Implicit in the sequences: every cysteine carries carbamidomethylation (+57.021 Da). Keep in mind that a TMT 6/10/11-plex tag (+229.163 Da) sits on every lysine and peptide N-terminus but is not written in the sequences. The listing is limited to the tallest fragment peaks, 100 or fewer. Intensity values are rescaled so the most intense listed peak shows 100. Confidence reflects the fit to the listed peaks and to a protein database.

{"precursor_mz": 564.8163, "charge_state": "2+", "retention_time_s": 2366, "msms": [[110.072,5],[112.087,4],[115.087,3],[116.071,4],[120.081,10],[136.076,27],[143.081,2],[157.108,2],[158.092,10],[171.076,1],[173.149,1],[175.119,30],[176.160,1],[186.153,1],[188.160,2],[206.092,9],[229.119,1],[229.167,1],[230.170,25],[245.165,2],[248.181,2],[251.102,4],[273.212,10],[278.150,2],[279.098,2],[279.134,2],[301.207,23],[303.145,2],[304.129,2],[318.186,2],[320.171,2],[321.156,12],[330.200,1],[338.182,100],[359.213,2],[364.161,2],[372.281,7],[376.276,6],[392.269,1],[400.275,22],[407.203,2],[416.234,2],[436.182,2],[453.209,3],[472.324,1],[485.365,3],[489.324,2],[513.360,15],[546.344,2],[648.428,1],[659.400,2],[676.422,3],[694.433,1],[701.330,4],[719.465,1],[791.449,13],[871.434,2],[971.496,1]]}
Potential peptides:
#1 AVLYN[Deamidated]YR | 99%
Modifications: deamidation on N5; Elemental formula: C50[13C]4H82N11[15N]O14; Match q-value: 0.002; Protein match: Complement C3 (C3, P01024); Neutral mass: 1127.618 Da; Order not fixed by the main ion series: none
Fragment annotation: 175.12 is y1 +R, 338.18 is y2 +Y, 453.21 is y3 +N[Deamidated], 301.21 is b1 +A, 400.28 is b2 +V, 513.36 is b3 +L, 676.42 is b4 +Y, 791.45 is b5 +N[Deamidated], 157.11 is y1-H2O, 158.09 is y1-NH3, 320.17 is y2-H2O, 321.16 is y2-NH3, 436.18 is y3-NH3, 273.21 is a1, 372.28 is a2, 485.37 is a3, 648.43 is a4, 251.10 is internal YN[Deamidated]-CO, 279.10 is internal YN[Deamidated], 112.09 is imm R-NH3, 136.08 is imm Y, 230.17 is tag ion

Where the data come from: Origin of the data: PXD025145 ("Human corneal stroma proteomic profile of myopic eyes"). The analysed material came from Homo sapiens. The proteins had been digested by trypsin. Precursors were fragmented using HCD; instrument: Q Exactive.